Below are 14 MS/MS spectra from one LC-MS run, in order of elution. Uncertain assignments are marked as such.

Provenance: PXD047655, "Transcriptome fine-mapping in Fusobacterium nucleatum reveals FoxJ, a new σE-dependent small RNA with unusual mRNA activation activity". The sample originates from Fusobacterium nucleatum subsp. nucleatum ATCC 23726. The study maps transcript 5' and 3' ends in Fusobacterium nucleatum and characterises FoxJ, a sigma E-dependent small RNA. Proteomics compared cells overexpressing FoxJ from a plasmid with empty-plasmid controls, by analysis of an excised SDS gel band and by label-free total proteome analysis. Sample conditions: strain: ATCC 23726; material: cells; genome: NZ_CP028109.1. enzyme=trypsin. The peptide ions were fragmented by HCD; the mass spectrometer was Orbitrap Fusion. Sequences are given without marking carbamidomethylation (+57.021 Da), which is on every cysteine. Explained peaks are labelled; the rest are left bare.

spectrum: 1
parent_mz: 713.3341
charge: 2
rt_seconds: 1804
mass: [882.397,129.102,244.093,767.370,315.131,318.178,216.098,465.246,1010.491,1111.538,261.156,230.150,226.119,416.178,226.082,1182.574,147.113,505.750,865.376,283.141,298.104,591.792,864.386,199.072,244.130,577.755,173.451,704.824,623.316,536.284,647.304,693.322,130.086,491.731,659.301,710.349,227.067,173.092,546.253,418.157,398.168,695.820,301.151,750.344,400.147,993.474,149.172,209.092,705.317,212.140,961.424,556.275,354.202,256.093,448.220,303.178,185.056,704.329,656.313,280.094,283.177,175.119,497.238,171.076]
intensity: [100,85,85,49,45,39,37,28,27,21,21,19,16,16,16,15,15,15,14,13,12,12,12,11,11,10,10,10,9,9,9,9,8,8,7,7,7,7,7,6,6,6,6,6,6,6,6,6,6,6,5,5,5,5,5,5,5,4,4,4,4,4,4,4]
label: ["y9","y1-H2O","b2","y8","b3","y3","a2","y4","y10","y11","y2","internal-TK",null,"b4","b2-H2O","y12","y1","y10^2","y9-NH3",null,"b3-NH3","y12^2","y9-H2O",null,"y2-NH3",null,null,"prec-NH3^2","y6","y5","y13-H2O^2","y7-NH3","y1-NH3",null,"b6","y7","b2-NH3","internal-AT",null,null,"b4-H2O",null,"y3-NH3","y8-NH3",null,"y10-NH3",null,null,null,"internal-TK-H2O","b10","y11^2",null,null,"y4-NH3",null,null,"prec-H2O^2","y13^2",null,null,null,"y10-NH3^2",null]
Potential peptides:
1. NEATKN(+0.98)GSSAFGNK (99%)
Error: +0.3 ppm
Bond coverage: 13 of 13
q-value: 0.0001
Source protein: Hep/Hag repeat protein (HMPREF0397_2100, D5RFW5)
Location: 114-127

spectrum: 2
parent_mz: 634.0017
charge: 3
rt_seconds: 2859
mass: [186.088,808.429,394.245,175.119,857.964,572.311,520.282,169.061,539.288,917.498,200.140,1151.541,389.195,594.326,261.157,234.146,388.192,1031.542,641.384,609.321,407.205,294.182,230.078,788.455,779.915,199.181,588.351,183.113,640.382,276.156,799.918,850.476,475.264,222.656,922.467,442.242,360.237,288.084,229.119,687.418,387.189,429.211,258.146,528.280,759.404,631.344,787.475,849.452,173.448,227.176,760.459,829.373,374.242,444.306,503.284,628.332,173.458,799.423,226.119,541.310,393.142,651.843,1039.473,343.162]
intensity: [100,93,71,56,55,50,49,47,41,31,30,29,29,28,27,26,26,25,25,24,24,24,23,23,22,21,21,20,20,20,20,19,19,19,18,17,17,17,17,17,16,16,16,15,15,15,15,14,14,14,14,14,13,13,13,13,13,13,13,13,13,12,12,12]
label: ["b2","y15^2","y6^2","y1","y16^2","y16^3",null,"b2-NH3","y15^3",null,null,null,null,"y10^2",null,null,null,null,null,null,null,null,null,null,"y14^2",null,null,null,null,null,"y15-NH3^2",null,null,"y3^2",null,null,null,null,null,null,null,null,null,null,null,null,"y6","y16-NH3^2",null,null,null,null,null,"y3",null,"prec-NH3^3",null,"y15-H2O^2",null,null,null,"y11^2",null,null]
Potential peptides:
1. GQVGGGK(+14.02)DTPSDTLELRR (35%)

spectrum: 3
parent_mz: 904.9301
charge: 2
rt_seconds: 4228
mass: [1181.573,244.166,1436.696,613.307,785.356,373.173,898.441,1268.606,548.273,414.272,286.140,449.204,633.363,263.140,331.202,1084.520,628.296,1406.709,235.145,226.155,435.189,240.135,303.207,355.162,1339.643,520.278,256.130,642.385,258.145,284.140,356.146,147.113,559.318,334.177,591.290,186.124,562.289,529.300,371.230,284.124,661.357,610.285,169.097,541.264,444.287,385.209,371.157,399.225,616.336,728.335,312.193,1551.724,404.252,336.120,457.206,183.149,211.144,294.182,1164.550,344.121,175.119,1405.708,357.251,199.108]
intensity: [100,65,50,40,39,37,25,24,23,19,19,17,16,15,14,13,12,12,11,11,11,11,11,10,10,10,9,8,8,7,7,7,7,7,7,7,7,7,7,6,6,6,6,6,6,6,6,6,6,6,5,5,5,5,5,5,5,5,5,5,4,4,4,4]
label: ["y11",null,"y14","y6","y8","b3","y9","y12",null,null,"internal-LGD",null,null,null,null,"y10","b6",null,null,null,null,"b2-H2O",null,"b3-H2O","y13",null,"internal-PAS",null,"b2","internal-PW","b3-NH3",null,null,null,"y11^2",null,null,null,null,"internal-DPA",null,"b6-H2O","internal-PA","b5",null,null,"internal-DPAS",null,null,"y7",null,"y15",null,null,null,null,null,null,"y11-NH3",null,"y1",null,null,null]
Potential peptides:
1. KEDPASPWLGDNVN(-17.03)AGR (35%)
2. KEDPASPWLGDN(-17.03)VNAGR (35%)

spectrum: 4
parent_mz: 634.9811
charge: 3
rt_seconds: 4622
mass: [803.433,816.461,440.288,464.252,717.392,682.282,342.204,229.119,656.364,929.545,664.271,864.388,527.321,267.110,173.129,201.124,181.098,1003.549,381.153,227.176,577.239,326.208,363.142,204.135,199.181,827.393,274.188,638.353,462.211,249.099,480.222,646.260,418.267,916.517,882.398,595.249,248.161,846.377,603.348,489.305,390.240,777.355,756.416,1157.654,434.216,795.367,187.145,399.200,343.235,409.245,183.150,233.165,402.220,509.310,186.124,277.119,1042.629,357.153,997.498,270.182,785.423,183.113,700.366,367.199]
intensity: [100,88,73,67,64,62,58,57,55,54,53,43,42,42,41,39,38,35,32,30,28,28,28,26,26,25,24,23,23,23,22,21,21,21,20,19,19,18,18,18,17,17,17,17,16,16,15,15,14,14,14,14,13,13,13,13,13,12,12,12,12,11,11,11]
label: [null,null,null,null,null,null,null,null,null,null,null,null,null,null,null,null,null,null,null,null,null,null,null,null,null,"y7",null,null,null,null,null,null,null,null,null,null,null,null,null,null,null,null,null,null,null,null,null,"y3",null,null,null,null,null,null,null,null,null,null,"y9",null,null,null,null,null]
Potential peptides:
1. QEPLSVSYGLGIEEHDK with an M+2 precursor (40%)
2. Q(+0.98)EPLSVSYGLGIEEHDK with an M+1 precursor (10%)

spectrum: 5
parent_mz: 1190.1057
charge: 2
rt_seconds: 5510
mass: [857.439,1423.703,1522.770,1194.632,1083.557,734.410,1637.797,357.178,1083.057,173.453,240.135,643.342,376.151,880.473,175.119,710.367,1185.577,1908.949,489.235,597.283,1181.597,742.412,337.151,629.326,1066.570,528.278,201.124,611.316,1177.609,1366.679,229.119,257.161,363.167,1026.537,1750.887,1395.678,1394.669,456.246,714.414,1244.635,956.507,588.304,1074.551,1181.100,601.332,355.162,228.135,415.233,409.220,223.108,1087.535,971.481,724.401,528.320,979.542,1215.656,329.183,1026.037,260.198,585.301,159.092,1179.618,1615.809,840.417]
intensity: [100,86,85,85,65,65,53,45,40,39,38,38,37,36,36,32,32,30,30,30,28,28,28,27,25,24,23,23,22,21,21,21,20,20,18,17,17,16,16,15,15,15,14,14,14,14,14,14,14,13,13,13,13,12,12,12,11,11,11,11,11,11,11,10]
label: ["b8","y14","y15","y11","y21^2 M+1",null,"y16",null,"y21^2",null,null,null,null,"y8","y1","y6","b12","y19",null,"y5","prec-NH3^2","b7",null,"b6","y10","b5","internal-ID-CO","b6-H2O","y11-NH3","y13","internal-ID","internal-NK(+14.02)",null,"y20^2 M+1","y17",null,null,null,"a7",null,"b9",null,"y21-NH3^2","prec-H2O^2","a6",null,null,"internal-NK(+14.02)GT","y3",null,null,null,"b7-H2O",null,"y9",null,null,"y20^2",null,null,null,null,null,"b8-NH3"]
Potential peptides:
1. VDNK(+14.02)GTIDVGGDQSVGILGMAYR (85%)
Error: +2.9 ppm
Bond coverage: 17 of 22
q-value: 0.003
Source protein: Outer membrane autotransporter barrel domain protein (HMPREF0397_1639, D5REK4)
Location: 1089-1111

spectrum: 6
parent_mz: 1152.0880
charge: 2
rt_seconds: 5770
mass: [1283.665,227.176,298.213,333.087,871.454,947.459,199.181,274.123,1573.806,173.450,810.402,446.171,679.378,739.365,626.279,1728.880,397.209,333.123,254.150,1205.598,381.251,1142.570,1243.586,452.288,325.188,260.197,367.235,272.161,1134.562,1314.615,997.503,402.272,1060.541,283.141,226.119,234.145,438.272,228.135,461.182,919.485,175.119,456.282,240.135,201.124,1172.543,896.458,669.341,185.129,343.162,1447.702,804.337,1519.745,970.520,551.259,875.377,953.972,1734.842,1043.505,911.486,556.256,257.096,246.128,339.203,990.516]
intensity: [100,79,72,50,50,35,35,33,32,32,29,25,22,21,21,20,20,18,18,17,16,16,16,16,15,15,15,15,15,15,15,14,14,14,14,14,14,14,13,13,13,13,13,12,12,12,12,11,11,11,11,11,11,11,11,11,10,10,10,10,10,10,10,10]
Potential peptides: unidentified

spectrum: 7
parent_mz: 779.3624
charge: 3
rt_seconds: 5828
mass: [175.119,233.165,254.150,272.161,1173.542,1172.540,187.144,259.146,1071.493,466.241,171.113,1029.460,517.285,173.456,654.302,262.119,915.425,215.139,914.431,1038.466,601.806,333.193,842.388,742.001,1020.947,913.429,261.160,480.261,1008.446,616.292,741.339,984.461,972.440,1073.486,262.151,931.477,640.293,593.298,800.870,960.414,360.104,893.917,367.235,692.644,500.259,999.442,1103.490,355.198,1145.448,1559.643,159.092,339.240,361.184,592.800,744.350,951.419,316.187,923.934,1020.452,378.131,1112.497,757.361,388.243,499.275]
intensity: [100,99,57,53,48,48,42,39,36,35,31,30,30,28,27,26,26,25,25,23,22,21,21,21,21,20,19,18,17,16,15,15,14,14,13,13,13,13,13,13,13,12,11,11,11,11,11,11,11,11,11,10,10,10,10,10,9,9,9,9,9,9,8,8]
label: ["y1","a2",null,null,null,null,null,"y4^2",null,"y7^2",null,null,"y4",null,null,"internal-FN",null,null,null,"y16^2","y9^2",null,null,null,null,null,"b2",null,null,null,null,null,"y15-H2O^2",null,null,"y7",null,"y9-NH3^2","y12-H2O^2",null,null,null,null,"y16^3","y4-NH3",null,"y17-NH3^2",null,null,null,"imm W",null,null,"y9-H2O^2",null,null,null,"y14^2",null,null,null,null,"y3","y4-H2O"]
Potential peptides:
1. LFNDEVN(+0.98)WDRDWLDEGRR (55%)
2. LFN(+0.98)DEVNWDRDWLDEGRR (15%)

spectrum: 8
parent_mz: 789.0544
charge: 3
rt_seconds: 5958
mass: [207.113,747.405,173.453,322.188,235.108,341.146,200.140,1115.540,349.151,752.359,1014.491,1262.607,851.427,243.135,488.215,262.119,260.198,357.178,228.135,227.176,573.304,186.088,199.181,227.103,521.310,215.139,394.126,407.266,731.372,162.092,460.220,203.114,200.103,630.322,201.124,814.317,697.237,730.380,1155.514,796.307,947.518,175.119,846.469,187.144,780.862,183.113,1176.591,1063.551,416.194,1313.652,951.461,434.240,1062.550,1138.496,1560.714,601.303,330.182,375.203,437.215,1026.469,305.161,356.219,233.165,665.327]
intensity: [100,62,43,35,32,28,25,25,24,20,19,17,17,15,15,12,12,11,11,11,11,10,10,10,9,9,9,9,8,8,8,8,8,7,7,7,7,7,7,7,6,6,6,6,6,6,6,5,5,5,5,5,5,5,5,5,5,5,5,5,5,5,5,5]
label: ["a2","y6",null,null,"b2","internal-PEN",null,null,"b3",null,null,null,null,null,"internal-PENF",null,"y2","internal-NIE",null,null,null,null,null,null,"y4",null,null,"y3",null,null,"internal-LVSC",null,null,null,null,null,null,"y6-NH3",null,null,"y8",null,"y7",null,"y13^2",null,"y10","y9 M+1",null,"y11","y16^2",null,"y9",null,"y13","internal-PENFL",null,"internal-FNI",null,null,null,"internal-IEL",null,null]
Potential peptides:
1. SFNIELVSCHNDTVPENFLK with an M+2 precursor (99%)
Bond coverage: 13 of 19
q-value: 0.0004
Source protein: Choline/ethanolamine kinase (HMPREF0397_0551, D5RBG6)
Location: 406-425

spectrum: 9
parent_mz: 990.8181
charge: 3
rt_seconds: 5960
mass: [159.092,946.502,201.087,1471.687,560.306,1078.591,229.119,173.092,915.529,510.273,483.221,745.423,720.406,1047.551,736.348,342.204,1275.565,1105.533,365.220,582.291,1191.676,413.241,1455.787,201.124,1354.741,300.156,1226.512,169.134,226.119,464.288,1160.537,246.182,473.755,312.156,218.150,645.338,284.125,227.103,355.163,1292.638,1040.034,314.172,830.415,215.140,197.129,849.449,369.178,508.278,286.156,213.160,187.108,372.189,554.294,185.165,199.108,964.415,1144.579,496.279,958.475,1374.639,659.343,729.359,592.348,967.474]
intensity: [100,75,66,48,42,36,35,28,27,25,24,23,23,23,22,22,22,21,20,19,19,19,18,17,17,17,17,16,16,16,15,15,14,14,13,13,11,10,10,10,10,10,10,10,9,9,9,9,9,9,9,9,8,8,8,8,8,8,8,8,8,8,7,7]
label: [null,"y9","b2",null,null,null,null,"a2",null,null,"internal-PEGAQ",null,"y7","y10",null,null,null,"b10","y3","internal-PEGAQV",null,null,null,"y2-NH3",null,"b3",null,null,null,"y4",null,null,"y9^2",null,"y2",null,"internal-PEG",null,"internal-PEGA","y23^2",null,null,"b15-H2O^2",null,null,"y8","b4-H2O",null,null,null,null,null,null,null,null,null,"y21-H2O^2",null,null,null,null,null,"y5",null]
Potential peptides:
1. AEVSYDNLGRPQISFN(+0.98)MTPEGAQVFAK (55%)
2. AEVSYDNLGRPQISFNMTPEGAQVFAK with an M+1 precursor (25%)
3. AEVSYDNLGRPQ(+0.98)ISFNMTPEGAQVFAK (10%)
Source protein: Protein translocase subunit SecD (secD, D5RBP1)
Location: 135-161

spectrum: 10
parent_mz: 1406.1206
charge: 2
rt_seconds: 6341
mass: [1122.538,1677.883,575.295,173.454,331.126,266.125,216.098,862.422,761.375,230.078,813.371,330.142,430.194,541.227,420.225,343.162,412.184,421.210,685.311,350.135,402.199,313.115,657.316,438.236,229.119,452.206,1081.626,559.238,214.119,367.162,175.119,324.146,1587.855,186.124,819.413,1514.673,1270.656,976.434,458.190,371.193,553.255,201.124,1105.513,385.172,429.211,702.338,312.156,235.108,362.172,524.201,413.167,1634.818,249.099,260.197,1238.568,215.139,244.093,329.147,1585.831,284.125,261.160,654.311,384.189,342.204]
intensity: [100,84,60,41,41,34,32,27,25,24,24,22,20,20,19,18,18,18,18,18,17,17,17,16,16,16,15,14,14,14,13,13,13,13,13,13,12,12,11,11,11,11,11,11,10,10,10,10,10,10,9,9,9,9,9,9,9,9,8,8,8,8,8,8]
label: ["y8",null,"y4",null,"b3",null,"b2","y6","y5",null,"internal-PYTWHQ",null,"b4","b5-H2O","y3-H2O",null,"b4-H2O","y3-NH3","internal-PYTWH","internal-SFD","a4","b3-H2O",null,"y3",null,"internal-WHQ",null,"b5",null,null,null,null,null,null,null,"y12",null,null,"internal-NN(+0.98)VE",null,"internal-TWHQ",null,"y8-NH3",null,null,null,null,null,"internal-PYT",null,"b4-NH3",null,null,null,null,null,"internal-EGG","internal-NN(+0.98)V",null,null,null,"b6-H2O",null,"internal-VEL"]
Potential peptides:
1. TNN(+0.98)VELSFDFEGGYDPYTWHQYK (80%)
2. TN(+0.98)NVELSFDFEGGYDPYTWHQYK (5%)
Source protein: Major outer membrane protein (HMPREF0397_1003, D5RCR8)
Location: 280-302

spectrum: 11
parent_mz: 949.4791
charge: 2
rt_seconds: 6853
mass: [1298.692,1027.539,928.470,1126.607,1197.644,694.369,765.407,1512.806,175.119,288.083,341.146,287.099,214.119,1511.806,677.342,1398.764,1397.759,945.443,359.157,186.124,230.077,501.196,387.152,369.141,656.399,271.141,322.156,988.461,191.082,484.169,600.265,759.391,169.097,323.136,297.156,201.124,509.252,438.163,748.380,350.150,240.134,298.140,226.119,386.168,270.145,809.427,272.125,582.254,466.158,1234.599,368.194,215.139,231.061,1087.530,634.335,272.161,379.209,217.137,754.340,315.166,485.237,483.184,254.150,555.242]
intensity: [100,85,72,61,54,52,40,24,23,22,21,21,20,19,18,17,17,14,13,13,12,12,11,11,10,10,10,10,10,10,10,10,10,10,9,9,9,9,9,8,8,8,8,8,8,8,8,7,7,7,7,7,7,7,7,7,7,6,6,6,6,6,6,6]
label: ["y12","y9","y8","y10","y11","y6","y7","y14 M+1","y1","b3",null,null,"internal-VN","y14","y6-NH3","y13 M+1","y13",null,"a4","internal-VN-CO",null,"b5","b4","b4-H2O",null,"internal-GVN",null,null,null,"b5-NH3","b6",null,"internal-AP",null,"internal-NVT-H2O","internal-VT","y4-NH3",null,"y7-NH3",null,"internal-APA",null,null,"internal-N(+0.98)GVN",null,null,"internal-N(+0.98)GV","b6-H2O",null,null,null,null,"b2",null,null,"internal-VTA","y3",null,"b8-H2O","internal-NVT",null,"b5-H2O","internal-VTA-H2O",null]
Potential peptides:
1. DN(+0.98)GVNVTAVVYAPAFGFR (95%)
Error: +3.5 ppm
Bond coverage: 13 of 17
Source protein: R-phenyllactate dehydratase, medium subunit (fldB, D5RC20)
Location: 294-311

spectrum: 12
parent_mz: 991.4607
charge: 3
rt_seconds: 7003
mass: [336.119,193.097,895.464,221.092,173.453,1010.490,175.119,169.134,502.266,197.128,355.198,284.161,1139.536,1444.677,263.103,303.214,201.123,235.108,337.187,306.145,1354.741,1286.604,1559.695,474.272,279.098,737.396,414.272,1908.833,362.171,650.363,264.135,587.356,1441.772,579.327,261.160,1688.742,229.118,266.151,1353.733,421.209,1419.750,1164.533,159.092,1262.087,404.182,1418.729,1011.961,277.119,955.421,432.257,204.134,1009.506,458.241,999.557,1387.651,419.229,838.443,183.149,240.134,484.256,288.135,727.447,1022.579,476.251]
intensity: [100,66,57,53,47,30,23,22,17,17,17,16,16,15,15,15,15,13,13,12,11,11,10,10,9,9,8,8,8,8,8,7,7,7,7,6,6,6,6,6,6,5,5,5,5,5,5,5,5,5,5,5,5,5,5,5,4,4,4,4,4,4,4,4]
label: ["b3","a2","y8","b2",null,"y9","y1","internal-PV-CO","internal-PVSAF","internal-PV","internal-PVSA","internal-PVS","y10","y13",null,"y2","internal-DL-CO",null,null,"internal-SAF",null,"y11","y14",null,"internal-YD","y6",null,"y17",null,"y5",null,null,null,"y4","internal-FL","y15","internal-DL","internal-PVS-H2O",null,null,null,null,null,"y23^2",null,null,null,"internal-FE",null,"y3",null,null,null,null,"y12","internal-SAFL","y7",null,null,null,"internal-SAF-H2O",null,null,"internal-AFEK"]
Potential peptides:
1. GYDLPVSAFLGYEDGTFEN(+0.98)GTSAFEKR with an M+1 precursor (90%)
Bond coverage: 19 of 26

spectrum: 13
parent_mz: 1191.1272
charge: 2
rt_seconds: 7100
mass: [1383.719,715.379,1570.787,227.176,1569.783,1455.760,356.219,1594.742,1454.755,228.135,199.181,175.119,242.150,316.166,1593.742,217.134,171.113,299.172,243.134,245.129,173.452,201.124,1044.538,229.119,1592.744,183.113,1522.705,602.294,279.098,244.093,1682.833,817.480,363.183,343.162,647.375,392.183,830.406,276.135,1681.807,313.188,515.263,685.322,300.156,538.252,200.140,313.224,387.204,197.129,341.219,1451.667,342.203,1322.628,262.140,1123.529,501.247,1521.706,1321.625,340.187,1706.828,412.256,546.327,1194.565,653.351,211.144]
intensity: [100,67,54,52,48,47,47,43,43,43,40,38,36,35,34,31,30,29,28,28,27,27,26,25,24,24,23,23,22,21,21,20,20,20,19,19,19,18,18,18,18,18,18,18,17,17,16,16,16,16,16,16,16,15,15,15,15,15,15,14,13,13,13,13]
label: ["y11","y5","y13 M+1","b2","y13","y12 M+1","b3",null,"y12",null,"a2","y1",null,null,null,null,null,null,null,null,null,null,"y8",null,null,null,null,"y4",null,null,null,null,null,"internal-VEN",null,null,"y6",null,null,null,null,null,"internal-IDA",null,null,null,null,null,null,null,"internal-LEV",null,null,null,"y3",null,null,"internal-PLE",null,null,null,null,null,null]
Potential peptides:
1. LLEVENIDAPLETIDITYYR with an M+1 precursor (95%)
Bond coverage: 11 of 19
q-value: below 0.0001
Source protein: Bifunctional protein PyrR (pyrR, Q8RG90)
Location: 55-74

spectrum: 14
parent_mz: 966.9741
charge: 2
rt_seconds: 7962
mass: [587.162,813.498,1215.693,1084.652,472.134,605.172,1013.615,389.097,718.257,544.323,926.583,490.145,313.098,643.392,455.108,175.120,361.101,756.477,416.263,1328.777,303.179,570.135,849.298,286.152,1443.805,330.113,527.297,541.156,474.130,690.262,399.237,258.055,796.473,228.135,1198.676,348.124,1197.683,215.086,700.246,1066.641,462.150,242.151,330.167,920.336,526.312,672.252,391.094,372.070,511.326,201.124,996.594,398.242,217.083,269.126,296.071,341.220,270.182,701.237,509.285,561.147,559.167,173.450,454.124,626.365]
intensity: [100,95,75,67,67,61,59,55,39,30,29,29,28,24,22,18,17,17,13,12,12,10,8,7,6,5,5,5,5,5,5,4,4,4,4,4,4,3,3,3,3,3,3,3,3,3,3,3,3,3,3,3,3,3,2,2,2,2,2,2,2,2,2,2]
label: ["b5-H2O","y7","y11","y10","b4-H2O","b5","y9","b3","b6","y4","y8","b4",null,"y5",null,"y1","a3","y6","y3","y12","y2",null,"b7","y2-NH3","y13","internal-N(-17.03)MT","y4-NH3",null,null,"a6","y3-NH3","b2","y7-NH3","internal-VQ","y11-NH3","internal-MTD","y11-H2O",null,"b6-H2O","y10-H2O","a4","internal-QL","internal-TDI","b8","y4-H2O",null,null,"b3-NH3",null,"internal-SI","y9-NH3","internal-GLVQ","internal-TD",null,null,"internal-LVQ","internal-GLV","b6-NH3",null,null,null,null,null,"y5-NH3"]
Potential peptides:
1. CN(-17.03)MTDIMASIGLVQLQR (70%)